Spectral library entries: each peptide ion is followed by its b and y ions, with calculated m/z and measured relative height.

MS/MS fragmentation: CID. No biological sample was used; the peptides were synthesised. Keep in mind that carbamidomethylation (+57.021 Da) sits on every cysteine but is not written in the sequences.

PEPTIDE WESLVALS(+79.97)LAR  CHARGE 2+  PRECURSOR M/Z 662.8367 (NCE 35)
(246.1561,600) (y2+)
(316.1292,4199) (b2+)
(355.6835,100) (y6++)
(359.2401,900) (y3+)
(403.1612,1700) (b3+)
(405.2177,200) (y7++)
(505.2757,1300) (y9++)
(516.2453,1801) (b4+)
(526.2385,7100) (y4+)
(615.3137,5498) (b5+)
(639.3226,3999) (y5+)
(686.3508,1200) (b6+)
(710.3597,10000) (y6+)
(799.4349,2200) (b7+)
(809.4281,6201) (y7+)
(922.5121,1801) (y8+)
(1009.5442,8701) (y9+)
(1079.5173,200) (b9+)
(1138.5868,300) (y10+)
(1150.5544,800) (b10+)

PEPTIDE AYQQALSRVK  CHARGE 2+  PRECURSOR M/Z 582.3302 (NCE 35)
(235.1077,2386) (b2+)
(246.1812,1591) (y2+)
(337.2214,682) (y6++)
(363.1663,1818) (b3+)
(401.2507,227) (y7++)
(402.2823,2273) (y3+)
(459.7432,4658) (b8++)
(465.2800,5454) (y8++)
(489.3144,7842) (y4+)
(491.2249,1023) (b4+)
(509.2774,1704) (b9++)
(546.8116,3635) (y9++)
(562.2620,2727) (b5+)
(602.3984,7158) (y5+)
(673.4355,8638) (y6+)
(675.3461,795) (b6+)
(762.3781,227) (b7+)
(801.4941,10000) (y7+)
(918.4792,6138) (b8+)
(929.5527,2727) (y8+)
(1017.5476,4885) (b9+)

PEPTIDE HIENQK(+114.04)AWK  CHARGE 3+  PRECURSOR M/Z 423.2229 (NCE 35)
(147.1128,700) (y1+)
(247.6215,200) (b4++)
(251.1503,500) (b2+)
(311.6508,100) (b5++)
(323.6872,500) (y4++)
(333.1921,2200) (y2+)
(380.1928,900) (b3+)
(387.7165,500) (y5++)
(404.2292,10000) (y3+)
(432.7198,500) (b6++)
(444.7379,300) (y6++)
(468.2383,900) (b7++)
(494.2358,900) (b4+)
(509.2592,300) (y7++)
(561.2780,1100) (b8++)
(565.8013,300) (y8++)
(622.2944,1200) (b5+)
(646.3671,900) (y4+)

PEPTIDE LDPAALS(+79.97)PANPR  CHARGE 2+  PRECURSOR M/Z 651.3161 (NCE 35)
(272.1717,2400) (y2+)
(386.2146,300) (y3+)
(397.2082,300) (b4+)
(453.2157,100) (y8++)
(468.2453,800) (b5+)
(488.7342,2100) (y9++)
(537.2606,10000) (y10++)
(554.3045,1000) (y5+)
(581.3293,1899) (b6+)
(594.7740,300) (y11++)
(721.3029,1500) (y6+)
(748.3277,200) (b7+)
(834.3870,900) (y7+)
(905.4241,500) (y8+)
(916.4176,200) (b9+)
(1030.4604,700) (b10+)
(1073.5139,100) (y10+)

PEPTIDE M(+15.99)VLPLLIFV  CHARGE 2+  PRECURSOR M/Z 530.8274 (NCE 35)
(247.1111,100) (b2+)
(265.1547,4199) (y2+)
(360.1952,600) (b3+)
(378.2387,1300) (y3+)
(457.2479,400) (b4+)
(491.3228,200) (y4+)
(570.3320,200) (b5+)
(683.4160,2300) (b6+)
(701.4596,800) (y6+)
(796.5001,10000) (b7+)
(943.5685,900) (b8+)

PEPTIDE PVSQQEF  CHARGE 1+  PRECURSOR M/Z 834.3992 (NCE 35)
(284.1605,400) (b3+)
(412.2191,2100) (b4+)
(423.1874,1200) (y3+)
(540.2776,3899) (b5+)
(551.2460,300) (y4+)
(638.2780,2000) (y5+)
(669.3203,10000) (b6+)
(737.3464,200) (y6+)

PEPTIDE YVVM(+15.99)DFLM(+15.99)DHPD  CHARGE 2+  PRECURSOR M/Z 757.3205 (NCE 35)
(231.0975,200) (y2+)
(263.1390,800) (b2+)
(362.2074,800) (b3+)
(445.6893,200) (y7++)
(483.1834,900) (y4+)
(509.2428,900) (b4+)
(576.7205,500) (y9++)
(624.2698,600) (b5+)
(626.2546,10000) (y10++)
(630.2188,1801) (y5+)
(642.2754,500) (b10++)
(675.7889,600) (y11++)
(690.8018,500) (b11++)
(743.3029,1600) (y6+)
(771.3382,500) (b6+)
(884.4222,1000) (b7+)
(890.3713,1000) (y7+)
(1005.3982,2400) (y8+)
(1031.4576,500) (b8+)
(1146.4846,300) (b9+)
(1152.4336,2300) (y9+)
(1251.5021,2400) (y10+)
(1283.5435,500) (b10+)
(1350.5704,100) (y11+)

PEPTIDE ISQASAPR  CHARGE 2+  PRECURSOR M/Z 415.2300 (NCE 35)
(175.1190,1500) (y1+)
(201.1234,2500) (b2+)
(215.6241,400) (y4++)
(251.1426,200) (y5++)
(272.1717,3401) (y2+)
(315.1719,10000) (y6++)
(329.1819,2000) (b3+)
(343.2088,3201) (y3+)
(358.6879,3101) (y7++)
(400.2191,9800) (b4+)
(430.2408,8799) (y4+)
(487.2511,1700) (b5+)
(501.2780,9199) (y5+)
(558.2882,1500) (b6+)
(629.3365,4099) (y6+)
(655.3409,200) (b7+)
(716.3686,2300) (y7+)

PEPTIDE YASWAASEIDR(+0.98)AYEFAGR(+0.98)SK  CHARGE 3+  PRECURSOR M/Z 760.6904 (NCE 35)
(234.1448,1300) (y2+)
(260.1479,400) (y5++)
(322.1397,600) (b3+)
(333.6821,100) (y6++)
(391.2299,600) (y3+)
(398.2034,300) (y7++)
(448.2514,5498) (y4+)
(479.7351,1300) (y8++)
(508.2191,1200) (b4+)
(515.2536,500) (y9++)
(519.2885,3899) (y5+)
(579.2562,1500) (b5+)
(593.7962,800) (y10++)
(626.2856,1100) (b11++)
(650.2933,3501) (b6+)
(651.3097,2800) (y11++)
(661.8042,2800) (b12++)
(666.3569,7798) (y6+)
(707.8517,3301) (y12++)
(737.3253,1700) (b7+)
(743.3359,10000) (b13++)
(772.3730,200) (y13++)
(795.3995,7300) (y7+)
(807.8572,4700) (b14++)
(815.8890,1300) (y14++)
(851.4076,2600) (y15++)
(866.3679,1400) (b8+)
(881.3914,5098) (b15++)
(886.9261,2900) (y16++)
(916.9099,4800) (b16++)
(945.4207,1300) (b17++)
(958.4629,3000) (y8+)
(979.4520,3101) (b9+)
(1023.4818,2800) (y18++)
(1023.9633,2000) (b18++)
(1029.5000,500) (y9+)
(1059.0004,1899) (y19++)
(1067.4792,2200) (b19++)
(1094.4789,2100) (b10+)
(1251.5641,700) (b11+)
(1322.6012,2800) (b12+)
(1485.6644,300) (b13+)
(1761.7755,100) (b15+)

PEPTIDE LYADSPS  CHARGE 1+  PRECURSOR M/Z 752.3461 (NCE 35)
(277.1547,400) (b2+)
(290.1347,600) (y3+)
(348.1918,400) (b3+)
(405.1616,300) (y4+)
(463.2187,700) (b4+)
(476.1987,700) (y5+)
(550.2507,10000) (b5+)
(639.2620,100) (y6+)
(647.3035,700) (b6+)

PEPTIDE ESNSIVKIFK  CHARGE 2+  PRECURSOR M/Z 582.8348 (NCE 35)
(217.0819,300) (b2+)
(294.1812,2500) (y2+)
(331.1248,300) (b3+)
(374.2600,200) (y6++)
(379.7058,300) (b7++)
(407.2653,1500) (y3+)
(418.1569,700) (b4+)
(436.2478,300) (b8++)
(474.7975,2500) (y8++)
(509.7820,1100) (b9++)
(518.3135,10000) (y9++)
(531.2409,700) (b5+)
(535.3602,3201) (y4+)
(630.3093,500) (b6+)
(634.4286,4600) (y5+)
(747.5127,2500) (y6+)
(758.4043,400) (b7+)
(834.5447,2200) (y7+)
(871.4883,1300) (b8+)
(948.5877,600) (y8+)
(1018.5568,2000) (b9+)
(1035.6198,400) (y9+)

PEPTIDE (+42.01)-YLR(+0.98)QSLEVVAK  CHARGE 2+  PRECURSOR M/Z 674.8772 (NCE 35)
(218.1499,1700) (y2+)
(317.2183,1801) (y3+)
(319.1652,1700) (b2+)
(329.7103,300) (y6++)
(346.1741,100) (b5++)
(373.2263,200) (y7++)
(402.7162,900) (b6++)
(416.2867,2500) (y4+)
(437.2556,300) (y8++)
(467.2375,200) (b7++)
(476.2504,1100) (b3+)
(515.7982,3501) (y9++)
(516.7717,300) (b8++)
(545.3293,4900) (y5+)
(566.3058,1400) (b9++)
(572.3402,10000) (y10++)
(601.8244,1300) (b10++)
(604.3090,2200) (b4+)
(658.4134,9902) (y6+)
(691.3409,500) (b5+)
(745.4454,2900) (y7+)
(804.4250,900) (b6+)
(873.5040,6299) (y8+)
(933.4677,2000) (b7+)
(1030.5891,1200) (y9+)
(1032.5360,2000) (b8+)
(1131.6045,4199) (b9+)
(1143.6732,100) (y10+)
(1202.6416,2000) (b10+)